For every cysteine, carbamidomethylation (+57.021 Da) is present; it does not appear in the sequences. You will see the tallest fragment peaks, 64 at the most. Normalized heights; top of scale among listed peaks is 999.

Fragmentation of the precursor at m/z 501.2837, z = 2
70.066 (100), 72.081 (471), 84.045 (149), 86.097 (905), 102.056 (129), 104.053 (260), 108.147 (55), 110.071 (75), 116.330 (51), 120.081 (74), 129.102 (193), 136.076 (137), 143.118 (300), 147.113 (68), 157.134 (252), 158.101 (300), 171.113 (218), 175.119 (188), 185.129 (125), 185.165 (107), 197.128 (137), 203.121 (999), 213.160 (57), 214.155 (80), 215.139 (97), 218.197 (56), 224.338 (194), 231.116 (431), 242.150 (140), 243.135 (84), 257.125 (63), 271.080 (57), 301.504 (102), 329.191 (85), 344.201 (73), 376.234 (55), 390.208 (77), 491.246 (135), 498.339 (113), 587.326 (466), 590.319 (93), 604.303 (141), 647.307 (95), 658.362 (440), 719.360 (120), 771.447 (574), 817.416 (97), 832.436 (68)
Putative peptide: MVLAGQVQR, 98%
Modifications: none
Intensity explained: 61%
Bonds covered: 4 of 8
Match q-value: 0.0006
Protein: Acetylglutamate kinase (argB, A0ABY6I2V5)
Organism: Streptomyces peucetius
Order not shown by the fragments: M1-V2, G5-Q8
Labelled peaks:
- 72.08: imm. V
- 84.05: imm. Q-17
- 86.10: imm. L/I
- 104.05: imm. M
- 157.13: int. LA-28
- 175.12: y1
- 185.13: int. LA
- 185.17: int. VL-28
- 203.12: a2
- 213.16: int. VL
- 231.12: b2
- 242.15: int. LAG
- 257.13: int. AGQ
- 344.20: b3
- 587.33: y5
- 658.36: y6
- 771.45: y7

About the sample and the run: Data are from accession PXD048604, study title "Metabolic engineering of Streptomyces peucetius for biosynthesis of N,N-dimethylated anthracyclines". Derived from Streptomyces peucetius subsp. caesius. Enzyme used for proteolysis: trypsin. MS2 spectra: HCD, acquired on Q Exactive HF.